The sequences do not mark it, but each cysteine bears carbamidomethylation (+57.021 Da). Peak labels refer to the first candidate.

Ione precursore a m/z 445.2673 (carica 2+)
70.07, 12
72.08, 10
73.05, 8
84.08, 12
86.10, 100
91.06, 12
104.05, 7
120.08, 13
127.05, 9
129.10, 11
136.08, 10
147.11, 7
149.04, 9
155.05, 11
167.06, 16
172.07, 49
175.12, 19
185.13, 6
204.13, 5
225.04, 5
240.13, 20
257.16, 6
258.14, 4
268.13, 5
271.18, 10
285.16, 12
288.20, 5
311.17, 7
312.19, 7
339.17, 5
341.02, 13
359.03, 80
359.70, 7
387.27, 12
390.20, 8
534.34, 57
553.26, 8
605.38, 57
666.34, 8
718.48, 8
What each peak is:
ion	m/z
y1 +R	175.12
y2 +L	288.20
y3 +V	387.27
y4 +F	534.34
y5 +A	605.38
b2 +GN	172.07
b3 +I	285.16
y2-NH3	271.18
b2-NH3	155.05
b3-NH3	268.13
b4-NH3	339.17
a3	257.16
internal-IA	185.13
imm(V)	72.08
imm(L/I)	86.10
imm(F)	120.08
Proposed peptide: GNIAFVLR - 0.99
Mods: none
Calculated monoisotopic mass: 888.5181 Da
Precursor mass error: +2.1 ppm
Matched intensity: 56%
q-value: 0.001
Protein: Peptide hydrolase (BJF96_g6525, A0A2J8EW69)
Position in protein: 150-157
Taxon: Verticillium dahliae
Precursor neutral mass: 888.520 Da
Order taken from the database: G1-N2

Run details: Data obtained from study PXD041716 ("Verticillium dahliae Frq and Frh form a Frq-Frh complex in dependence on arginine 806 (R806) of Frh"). Biological source: Verticillium dahliae JR2. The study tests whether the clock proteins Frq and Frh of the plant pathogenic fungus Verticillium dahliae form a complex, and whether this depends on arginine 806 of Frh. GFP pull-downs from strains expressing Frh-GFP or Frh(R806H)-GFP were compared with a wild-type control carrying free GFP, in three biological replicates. Conditions of this sample: strain: JR2; material: mycelium; medium: simulated xylem medium; time: 2 days; extract: GFP pull-down eluate. Peptides were generated by digestion with trypsin. Spectra from Q Exactive HF. These are deconvoluted peaks, so an ion of higher charge, the precursor included, can appear at its 1+ m/z.